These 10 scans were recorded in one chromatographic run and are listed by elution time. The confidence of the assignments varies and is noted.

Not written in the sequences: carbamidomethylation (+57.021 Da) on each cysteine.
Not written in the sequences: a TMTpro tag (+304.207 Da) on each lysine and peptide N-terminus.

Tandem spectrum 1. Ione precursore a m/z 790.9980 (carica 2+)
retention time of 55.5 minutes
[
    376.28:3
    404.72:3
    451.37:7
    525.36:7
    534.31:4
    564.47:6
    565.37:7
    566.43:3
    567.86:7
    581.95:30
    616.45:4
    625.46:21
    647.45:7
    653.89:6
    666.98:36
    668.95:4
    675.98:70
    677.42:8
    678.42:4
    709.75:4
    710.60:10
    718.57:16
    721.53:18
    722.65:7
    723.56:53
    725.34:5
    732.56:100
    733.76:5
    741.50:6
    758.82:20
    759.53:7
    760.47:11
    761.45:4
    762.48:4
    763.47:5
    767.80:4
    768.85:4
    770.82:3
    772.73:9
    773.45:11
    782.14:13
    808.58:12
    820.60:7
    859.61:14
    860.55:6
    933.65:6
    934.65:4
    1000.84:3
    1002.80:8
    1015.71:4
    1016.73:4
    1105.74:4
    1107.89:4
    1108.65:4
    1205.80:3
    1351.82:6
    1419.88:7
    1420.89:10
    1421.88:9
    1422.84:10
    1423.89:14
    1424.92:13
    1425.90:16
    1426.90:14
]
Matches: not identified

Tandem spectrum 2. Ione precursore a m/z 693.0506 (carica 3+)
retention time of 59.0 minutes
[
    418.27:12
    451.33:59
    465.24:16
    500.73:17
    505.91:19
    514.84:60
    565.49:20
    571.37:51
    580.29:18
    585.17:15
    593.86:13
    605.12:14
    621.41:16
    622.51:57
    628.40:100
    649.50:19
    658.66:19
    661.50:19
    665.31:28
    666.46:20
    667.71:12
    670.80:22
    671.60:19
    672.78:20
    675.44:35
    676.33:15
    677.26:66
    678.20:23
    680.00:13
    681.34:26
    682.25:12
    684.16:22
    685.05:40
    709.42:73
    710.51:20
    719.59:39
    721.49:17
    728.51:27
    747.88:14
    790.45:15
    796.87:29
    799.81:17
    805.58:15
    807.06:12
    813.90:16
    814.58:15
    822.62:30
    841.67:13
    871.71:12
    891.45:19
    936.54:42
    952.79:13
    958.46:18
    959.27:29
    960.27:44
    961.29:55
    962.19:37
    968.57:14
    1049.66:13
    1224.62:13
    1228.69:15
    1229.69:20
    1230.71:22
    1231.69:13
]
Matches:
#1 CPN[+0.9840]LTHLNLSGNK 95%
Marked peaks:
mz,ion
451.33,y1
565.49,y2
622.51,y3
709.42,y4
822.62,y5
936.54,y6
1049.66,y7
593.86,y8^2+
807.06,y12^2+
465.24,b1
677.26,b3
790.45,b4
891.45,b5
514.84,b6^2+
571.37,b7^2+
628.40,b8^2+
685.05,b9^2+
728.51,b10^2+
813.90,b12^2+
719.59,b10-18^2+
747.88,b11-18^2+
505.91,b6-18^2+ or y11^3+
678.20,b3 iso1
710.51,y4 iso1

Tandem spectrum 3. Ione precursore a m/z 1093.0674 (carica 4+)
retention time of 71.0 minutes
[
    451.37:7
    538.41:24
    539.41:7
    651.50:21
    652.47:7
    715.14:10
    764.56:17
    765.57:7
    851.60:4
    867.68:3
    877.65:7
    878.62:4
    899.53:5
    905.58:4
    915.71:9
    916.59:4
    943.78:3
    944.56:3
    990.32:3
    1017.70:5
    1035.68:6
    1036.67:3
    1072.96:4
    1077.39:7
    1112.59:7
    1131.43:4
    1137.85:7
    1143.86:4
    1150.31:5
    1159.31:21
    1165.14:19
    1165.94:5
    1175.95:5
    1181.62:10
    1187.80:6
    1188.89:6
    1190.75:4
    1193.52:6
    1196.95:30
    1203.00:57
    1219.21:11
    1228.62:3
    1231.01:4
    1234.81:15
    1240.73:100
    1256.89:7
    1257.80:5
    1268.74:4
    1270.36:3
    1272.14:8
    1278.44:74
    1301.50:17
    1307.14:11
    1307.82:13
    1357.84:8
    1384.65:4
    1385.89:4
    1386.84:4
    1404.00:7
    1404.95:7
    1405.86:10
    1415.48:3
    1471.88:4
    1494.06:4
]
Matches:
#1 KEAESCDCLQGFQLTHSLGGGTGSGM[+15.9949]GTLLISK picked at isotope +1 85%
Marked peaks:
mz,ion
451.37,y1
538.41,y2
651.50,y3
764.56,y4
877.65,y5
1035.68,y7
1270.36,y23^2+
715.14,b7^2+
851.60,b9^2+
915.71,b10^2+
1385.89,b19^2+
539.41,y2 iso1
652.47,y3 iso1
765.57,y4 iso1
878.62,y5 iso1
1036.67,y7 iso1

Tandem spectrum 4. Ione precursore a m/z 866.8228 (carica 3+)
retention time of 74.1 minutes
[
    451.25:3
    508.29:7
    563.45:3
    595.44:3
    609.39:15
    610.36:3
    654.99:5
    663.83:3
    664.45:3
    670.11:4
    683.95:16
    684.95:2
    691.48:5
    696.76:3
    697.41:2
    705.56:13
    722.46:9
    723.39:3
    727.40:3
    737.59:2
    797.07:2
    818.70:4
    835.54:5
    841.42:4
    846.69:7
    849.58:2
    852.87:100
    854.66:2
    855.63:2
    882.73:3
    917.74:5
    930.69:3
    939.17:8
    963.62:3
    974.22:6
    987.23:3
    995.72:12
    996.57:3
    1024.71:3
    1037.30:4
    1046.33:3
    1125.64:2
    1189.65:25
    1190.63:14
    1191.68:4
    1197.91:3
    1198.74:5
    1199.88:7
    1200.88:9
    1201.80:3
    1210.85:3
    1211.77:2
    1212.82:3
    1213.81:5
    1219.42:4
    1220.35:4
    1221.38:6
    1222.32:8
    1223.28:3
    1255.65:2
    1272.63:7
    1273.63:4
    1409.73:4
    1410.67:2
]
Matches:
#1 TGTYRQ[+0.9840]LFHPEQLITGK 95%
Marked peaks:
mz,ion
451.25,y1
508.29,y2
609.39,y3
722.46,y4
835.54,y5
963.62,y6
1189.65,y8
595.44,y8^2+
663.83,y9^2+
737.59,y10^2+
727.40,b4
1125.64,b7
1272.63,b8
1409.73,b9
705.56,b9^2+
939.17,b13^2+
995.72,b14^2+
1255.65,b8-17
610.36,y3 iso1
723.39,y4 iso1
1190.63,y8 iso1
1273.63,b8 iso1
1410.67,b9 iso1

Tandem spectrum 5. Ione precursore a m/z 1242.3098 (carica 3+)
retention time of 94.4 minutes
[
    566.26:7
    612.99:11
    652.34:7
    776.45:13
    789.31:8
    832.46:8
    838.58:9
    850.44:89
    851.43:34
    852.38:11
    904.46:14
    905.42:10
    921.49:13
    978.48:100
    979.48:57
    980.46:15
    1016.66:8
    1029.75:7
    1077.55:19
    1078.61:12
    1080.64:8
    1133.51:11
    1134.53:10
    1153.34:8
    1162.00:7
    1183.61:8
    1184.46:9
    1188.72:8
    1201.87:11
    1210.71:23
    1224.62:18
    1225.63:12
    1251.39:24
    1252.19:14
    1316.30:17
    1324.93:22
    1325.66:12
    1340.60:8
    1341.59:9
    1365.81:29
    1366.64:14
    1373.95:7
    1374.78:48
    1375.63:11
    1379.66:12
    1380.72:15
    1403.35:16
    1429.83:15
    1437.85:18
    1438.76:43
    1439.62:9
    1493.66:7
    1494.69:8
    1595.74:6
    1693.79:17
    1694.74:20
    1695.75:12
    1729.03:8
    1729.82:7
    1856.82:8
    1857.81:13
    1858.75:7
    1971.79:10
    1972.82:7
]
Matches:
#1 FNPIQTQVFNTVYNSDDNVFVGAPTGSGK 99%
Marked peaks:
mz,ion
652.34,y4
850.44,y6
921.49,y7
978.48,y8
1077.55,y9
1224.62,y10
612.99,y10^2+
1437.85,y12
1016.66,y17^2+
566.26,b2
776.45,b4
904.46,b5
1133.51,b7
1379.66,b9
1493.66,b10
1693.79,b12
1856.82,b13
1029.75,b15^2+
1201.87,b18^2+
1251.39,b19^2+
1324.93,b20^2+
832.46,y6-18
851.43,y6 iso1
979.48,y8 iso1
1078.61,y9 iso1
1225.63,y10 iso1
1494.69,b10 iso1
1694.74,b12 iso1

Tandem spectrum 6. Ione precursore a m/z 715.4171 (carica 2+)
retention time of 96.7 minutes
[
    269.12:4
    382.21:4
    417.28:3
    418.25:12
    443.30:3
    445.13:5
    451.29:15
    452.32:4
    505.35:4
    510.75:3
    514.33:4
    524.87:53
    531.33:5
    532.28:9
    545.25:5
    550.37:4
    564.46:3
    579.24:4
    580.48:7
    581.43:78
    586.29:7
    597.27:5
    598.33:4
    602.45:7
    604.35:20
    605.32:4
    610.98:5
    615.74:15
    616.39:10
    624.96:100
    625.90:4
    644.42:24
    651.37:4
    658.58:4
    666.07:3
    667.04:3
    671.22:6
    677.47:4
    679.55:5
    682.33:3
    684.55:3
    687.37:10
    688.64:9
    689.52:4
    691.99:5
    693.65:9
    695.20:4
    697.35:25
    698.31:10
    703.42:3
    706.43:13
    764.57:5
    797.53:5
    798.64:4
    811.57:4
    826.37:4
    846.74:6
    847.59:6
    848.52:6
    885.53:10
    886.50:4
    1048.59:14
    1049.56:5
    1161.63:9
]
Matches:
#1 ISVLPAYLSY 90%
Marked peaks:
mz,ion
269.12,y2
382.21,y3
545.25,y4
616.39,y5
826.37,y7
418.25,b1
505.35,b2
604.35,b3
885.53,b6
1048.59,b7
1161.63,b8
586.29,b3-18
706.43,prec-18^2+
605.32,b3 iso1
886.50,b6 iso1
1049.56,b7 iso1

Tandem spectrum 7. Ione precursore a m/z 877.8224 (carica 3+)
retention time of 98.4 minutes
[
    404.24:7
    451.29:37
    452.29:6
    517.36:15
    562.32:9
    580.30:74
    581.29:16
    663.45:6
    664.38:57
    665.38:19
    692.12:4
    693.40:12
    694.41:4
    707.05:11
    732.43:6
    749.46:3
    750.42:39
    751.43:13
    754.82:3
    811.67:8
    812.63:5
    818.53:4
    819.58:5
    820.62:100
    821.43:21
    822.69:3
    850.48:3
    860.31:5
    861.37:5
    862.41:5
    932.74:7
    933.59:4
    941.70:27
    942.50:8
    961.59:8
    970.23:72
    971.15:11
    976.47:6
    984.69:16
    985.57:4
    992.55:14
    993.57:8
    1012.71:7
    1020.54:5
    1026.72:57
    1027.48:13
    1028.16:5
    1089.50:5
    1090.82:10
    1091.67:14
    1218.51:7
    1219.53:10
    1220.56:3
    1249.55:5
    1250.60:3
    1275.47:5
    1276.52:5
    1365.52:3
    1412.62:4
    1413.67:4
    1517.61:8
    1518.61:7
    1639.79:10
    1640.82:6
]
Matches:
#1 VLFPGN[+0.9840]STQYNILEGLEK 90%
#2 VLFPGNSTQ[+0.9840]YNILEGLEK 10%
Marked peaks for the leading candidate:
mz,ion
451.29,y1
580.30,y2
693.40,y3
750.42,y4
992.55,y6
1219.53,y8
692.12,y9^2+
984.69,y15^2+
404.24,b1
517.36,b2
664.38,b3
818.53,b5
1020.54,b7
1249.55,b9
1412.62,b10
707.05,b10^2+
1639.79,b12
820.62,b12^2+
941.70,b14^2+
970.23,b15^2+
1026.72,b16^2+
1090.82,b17^2+
562.32,y2-18
732.43,y4-18
862.41,y5-17
754.82,b11-18^2+
452.29,y1 iso1
581.29,y2 iso1
665.38,b3 iso1
694.41,y3 iso1
751.43,y4 iso1
993.57,y6 iso1
1220.56,y8 iso1
1250.60,b9 iso1
1413.67,b10 iso1
1640.82,b12 iso1

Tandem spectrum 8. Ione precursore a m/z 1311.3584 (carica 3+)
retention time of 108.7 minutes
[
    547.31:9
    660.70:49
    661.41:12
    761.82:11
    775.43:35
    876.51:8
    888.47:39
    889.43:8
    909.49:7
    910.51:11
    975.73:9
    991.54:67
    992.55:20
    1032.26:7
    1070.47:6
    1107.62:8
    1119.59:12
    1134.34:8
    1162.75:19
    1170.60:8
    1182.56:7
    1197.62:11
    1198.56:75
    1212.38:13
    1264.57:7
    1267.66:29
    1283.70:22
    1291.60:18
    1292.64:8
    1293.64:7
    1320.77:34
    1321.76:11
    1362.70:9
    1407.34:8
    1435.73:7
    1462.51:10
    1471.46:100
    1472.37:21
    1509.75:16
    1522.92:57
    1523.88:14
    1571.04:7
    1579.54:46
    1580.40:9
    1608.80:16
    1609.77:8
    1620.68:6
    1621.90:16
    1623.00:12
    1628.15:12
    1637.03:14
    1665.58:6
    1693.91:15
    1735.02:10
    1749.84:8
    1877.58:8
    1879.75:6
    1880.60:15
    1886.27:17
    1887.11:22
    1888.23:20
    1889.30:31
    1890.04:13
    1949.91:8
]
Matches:
#1 EIIDTN[+0.9840]GAGDAFVGGFLSQLVSDKPLTECIR 98%
Marked peaks:
mz,ion
888.47,y7
1320.77,y8
1435.73,y9
1621.90,y11
1735.02,y12
975.73,y14^2+
1032.26,y15^2+
1134.34,y17^2+
1162.75,y18^2+
1212.38,y19^2+
1407.34,y23^2+
1471.46,y25^2+
1579.54,y27^2+
1637.03,y28^2+
1749.84,y30^2+
547.31,b2
775.43,b4
876.51,b5
991.54,b6
1119.59,b8
1291.60,b10
1362.70,b11
1509.75,b12
1608.80,b13
1879.75,b30^2+
1462.51,y25-18^2+
1522.92,y10 or b24^2+
889.43,y7 iso1
992.55,b6 iso1
1292.64,b10 iso1
1321.76,y8 iso1
1609.77,b13 iso1
1623.00,y11 iso1

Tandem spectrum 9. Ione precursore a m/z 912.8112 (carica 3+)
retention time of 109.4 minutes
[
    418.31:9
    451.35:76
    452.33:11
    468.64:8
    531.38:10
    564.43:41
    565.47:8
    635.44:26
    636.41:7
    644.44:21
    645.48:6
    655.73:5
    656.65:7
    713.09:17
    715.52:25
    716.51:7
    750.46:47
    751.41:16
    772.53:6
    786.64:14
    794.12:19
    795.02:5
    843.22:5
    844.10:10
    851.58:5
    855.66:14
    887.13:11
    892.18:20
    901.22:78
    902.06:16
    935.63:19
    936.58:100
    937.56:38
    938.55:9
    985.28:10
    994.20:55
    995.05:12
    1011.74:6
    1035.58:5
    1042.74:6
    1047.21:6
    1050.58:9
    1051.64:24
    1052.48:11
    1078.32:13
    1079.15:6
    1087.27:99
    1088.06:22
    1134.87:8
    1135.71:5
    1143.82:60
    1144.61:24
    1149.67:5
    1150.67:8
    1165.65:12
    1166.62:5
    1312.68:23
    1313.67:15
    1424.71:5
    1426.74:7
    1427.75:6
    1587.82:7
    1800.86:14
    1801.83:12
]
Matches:
#1 LLLAGYDDFNCN[+0.9840]VWDALK 60%
#2 LLLAGYDDFN[+0.9840]CNVWDALK 35%
Marked peaks for the leading candidate:
mz,ion
451.35,y1
564.43,y2
635.44,y3
750.46,y4
936.58,y5
1035.58,y6
1150.67,y7
1424.71,y9
713.09,y9^2+
786.64,y10^2+
844.10,y11^2+
1011.74,y14^2+
1047.21,y15^2+
418.31,b1
531.38,b2
644.44,b3
715.52,b4
772.53,b5
935.63,b6
1050.58,b7
1165.65,b8
1312.68,b9
1426.74,b10
794.12,b11^2+
851.58,b12^2+
1800.86,b13
994.20,b14^2+
1051.64,b15^2+
1087.27,b16^2+
1143.82,b17^2+
892.18,b13-18^2+
985.28,b14-18^2+
1042.74,b15-18^2+
1078.32,b16-18^2+
901.22,b13^2+ or y12^2+
452.33,y1 iso1
565.47,y2 iso1
636.41,y3 iso1
645.48,b3 iso1
716.51,b4 iso1
751.41,y4 iso1
937.56,y5 iso1
1166.62,b8 iso1
1313.67,b9 iso1
1427.75,b10 iso1

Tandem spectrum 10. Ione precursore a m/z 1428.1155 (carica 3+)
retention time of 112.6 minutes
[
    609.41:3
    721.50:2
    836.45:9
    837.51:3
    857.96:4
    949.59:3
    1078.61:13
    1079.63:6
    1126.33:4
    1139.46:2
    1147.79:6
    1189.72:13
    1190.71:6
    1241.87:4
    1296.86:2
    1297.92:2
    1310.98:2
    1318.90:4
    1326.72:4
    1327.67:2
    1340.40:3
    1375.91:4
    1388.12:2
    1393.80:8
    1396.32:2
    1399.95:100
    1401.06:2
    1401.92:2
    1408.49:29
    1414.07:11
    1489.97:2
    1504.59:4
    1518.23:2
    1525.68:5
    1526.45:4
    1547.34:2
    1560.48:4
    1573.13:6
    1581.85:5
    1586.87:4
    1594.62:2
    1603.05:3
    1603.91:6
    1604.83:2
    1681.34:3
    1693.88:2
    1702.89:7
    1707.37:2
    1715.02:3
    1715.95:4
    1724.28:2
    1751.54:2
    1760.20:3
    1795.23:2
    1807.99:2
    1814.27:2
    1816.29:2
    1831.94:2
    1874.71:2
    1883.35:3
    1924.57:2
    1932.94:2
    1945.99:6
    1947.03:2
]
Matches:
#1 AVFVDLEPTVIDEVRTGTYRQ[+0.9840]LFHPEQLITGK picked at isotope +1 45%
#2 AVFVDLEPTVIDEVRTGTYRQLFHPEQ[+0.9840]LITGK picked at isotope +1 30%
#3 AVFVDLEPTVIDEVRTGTYRQLFHPEQLITGK picked at isotope +2 15%
Marked peaks for the leading candidate:
mz,ion
609.41,y3
1189.72,y8
1326.72,y9
1586.87,y11
1715.95,y12
721.50,b4
836.45,b5
949.59,b6
1078.61,b7
1603.91,b12
1831.94,b14
837.51,b5 iso1
1079.63,b7 iso1
1190.71,y8 iso1
1327.67,y9 iso1
1604.83,b12 iso1

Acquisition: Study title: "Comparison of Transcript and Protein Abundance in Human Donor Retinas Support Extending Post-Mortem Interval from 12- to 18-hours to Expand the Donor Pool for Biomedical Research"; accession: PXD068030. The biological material was derived from Homo sapiens. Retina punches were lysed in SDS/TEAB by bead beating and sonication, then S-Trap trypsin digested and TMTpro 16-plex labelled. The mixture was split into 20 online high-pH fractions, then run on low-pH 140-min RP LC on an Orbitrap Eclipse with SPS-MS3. Conditions of this sample: material: retina (macular punch inferior to fovea); mixed in multiplex: post-mortem interval 12 h and 18 h, 7 donors; fraction: high pH fraction 31% acetonitrile. Proteins were proteolysed with trypsin. Recorded with CID fragmentation (instrument: Orbitrap Eclipse). The fragment scans are low resolution (about ±0.5 m/z).